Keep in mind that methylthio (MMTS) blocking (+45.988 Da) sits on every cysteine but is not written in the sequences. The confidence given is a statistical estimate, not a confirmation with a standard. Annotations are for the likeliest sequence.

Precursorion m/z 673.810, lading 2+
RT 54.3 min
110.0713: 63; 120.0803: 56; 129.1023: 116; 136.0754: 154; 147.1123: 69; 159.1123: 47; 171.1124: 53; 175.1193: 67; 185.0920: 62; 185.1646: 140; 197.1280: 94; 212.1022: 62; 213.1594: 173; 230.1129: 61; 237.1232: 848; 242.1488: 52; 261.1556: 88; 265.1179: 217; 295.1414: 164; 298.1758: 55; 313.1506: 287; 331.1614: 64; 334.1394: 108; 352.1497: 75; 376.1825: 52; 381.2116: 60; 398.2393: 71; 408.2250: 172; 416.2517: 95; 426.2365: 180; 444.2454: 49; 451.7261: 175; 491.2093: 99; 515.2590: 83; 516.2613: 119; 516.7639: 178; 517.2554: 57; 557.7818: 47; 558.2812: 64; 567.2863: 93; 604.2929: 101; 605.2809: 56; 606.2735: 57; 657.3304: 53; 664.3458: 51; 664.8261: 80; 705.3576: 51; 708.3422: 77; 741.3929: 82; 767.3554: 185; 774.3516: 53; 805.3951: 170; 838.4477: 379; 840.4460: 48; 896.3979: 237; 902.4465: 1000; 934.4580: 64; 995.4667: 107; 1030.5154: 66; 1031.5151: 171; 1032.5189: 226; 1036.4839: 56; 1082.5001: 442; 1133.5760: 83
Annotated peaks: {"129.1023": "y1-H2O", "136.0754": "immonium Y", "147.1123": "y1", "237.1232": "a2", "261.1556": "y2", "265.1179": "b2", "334.1394": "b3-H2O", "352.1497": "b3", "376.1825": "y3", "491.2093": "y4", "604.2929": "y5", "767.3554": "y6", "896.3979": "y7", "995.4667": "y8", "1082.5001": "y9"}
Best hit: TYSVEYLDDNK - firm, 99%
Modifications: none
Calculated mass: 1345.6038 Da
Share of listed intensity explained: 33%
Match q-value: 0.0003
Protein match: Phosphatidylcholine-sterol acyltransferase (Lcat, P18424)
Location: 130-140

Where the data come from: This sample is of Rattus norvegicus origin. Sample details: strain: BXH6 recombinant inbred; material: liver; genotype: wild type. Enzyme used for proteolysis: trypsin. Acquired on Orbitrap Exploris 480 with HCD.